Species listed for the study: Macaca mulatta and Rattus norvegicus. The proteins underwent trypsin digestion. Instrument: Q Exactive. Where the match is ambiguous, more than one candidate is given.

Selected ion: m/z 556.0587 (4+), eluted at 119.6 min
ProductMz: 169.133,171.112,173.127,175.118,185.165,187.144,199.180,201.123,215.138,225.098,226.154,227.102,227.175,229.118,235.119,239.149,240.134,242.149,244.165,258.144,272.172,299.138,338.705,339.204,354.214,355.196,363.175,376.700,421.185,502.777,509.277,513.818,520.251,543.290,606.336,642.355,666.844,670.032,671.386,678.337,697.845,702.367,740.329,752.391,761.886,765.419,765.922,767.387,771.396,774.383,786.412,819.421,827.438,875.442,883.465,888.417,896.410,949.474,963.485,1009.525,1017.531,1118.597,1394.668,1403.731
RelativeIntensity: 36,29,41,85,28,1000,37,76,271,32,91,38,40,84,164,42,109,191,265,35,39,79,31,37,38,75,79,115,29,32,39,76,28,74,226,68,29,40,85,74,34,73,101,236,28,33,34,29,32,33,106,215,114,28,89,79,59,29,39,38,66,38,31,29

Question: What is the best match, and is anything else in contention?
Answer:
#1 TLLQKPHADVTGPEKPHQPK (99%)

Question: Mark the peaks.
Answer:
- 173.13: internal VT-CO
- 187.14: a2
- 199.18: internal LL-CO
- 201.12: internal VT
- 215.14: b2
- 226.15: y2-H2O
- 227.10: internal PE
- 227.18: internal LL
- 235.12: internal PH
- 240.13: internal EK-H2O
- 242.15: internal LQ
- 244.17: y2
- 258.14: internal EK
- 354.21: y3-H2O
- 355.20: y3-NH3
- 363.18: internal PHQ
- 421.19: internal PHAD
- 502.78: b9²⁺
- 509.28: y4
- 520.25: internal PHADV
- 606.34: y5
- 666.84: y12²⁺
- 702.37: y13²⁺
- 761.89: y14-H2O²⁺
- 819.42: y15²⁺
- 883.47: y16²⁺
- 1017.53: y9
- 1118.60: y10
- 1403.73: y13

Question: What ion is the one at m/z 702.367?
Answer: At m/z 702.367 the ion is y13²⁺, which denotes the last 13 residues (ADVTGPEKPHQPK), charge 2+.

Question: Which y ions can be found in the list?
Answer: y2, y4, y5, y9, y10, y12, y13, y15 and y16.